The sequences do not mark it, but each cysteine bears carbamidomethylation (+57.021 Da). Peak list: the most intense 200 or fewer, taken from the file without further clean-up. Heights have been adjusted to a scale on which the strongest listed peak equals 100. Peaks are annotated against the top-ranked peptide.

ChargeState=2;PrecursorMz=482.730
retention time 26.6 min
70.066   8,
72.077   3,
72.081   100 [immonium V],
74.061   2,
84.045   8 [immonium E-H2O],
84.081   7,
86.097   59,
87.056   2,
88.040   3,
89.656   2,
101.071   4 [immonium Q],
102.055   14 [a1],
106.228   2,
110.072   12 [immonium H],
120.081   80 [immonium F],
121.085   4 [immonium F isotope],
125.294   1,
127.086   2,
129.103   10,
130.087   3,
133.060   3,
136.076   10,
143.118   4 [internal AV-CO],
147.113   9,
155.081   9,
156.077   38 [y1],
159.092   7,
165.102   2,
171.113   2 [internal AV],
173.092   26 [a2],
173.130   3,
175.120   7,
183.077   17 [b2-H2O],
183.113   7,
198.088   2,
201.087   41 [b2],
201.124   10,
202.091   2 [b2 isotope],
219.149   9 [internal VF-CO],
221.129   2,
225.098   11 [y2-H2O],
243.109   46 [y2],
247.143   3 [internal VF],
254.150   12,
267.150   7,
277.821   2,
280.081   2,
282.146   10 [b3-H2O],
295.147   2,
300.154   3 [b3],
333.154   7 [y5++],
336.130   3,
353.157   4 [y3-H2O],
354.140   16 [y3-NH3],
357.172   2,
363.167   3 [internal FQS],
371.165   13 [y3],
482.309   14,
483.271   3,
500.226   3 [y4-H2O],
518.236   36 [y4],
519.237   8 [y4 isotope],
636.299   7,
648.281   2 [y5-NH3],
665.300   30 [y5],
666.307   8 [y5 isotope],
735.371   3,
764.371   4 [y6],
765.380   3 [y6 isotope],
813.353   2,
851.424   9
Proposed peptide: EAVFFQSH 99%
Mods: none; Molecular formula: C45H61N11O13; Matched intensity: 70%; Protein: DNA-directed RNA polymerase II subunit RPB9 (POLR2I, P36954); Residues whose order the peaks leave open: E1-A2

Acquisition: Sampled organism(s): Homo sapiens. The sample: run type: fraction series; strain: MHCC97H; material: cells; health: hepatocellular carcinoma; method: Q Exactive, data-dependent LC-MS/MS; fraction: fraction 1. How were the ions fragmented? By HCD.